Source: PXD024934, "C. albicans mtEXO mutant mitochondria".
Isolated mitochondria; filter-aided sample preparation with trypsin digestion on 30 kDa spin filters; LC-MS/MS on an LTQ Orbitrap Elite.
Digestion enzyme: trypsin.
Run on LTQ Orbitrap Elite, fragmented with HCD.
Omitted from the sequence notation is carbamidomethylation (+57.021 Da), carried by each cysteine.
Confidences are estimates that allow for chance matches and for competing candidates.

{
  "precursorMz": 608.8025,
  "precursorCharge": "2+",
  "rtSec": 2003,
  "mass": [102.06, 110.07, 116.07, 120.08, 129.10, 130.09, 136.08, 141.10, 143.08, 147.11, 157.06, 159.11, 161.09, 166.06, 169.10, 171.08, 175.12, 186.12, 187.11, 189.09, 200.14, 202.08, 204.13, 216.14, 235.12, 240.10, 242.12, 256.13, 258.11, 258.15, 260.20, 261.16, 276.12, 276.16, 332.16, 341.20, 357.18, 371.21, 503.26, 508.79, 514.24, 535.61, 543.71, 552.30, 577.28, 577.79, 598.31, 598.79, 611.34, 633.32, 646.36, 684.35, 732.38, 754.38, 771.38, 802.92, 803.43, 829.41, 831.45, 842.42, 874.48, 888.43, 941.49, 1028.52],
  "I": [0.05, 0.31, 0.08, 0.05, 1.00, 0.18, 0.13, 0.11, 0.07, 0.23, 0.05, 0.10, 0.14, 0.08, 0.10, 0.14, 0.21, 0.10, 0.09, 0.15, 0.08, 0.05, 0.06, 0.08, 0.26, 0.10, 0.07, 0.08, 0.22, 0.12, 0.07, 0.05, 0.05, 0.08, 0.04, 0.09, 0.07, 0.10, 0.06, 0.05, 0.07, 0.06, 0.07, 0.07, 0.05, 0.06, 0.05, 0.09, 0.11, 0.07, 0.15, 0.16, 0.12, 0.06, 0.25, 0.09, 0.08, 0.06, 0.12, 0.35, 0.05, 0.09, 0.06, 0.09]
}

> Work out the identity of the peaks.
ion	m/z
y1	175.12
y4	514.24
y6	684.35
y7	771.38
y8	842.42
y9	941.49
y10	1028.52
b2	189.09
b3	276.12
b2-H2O	171.08
b3-H2O	258.11
b4-H2O	357.18
a2	161.09
internal SVA	258.15
Imm-H	110.07

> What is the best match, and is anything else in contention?
TSSVASGLSHDR - high

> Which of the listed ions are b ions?
b2 and b3.

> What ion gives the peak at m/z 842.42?
The peak at m/z 842.42 comes from y8, that is, the last 8 residues (ASGLSHDR), charge 1+.

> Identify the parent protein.
Uncharacterized protein (CAALFM_C111200WA, A0A1D8PF42), residues 170 to 181.

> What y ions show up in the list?
y1, y4, y6, y7, y8, y9 and y10.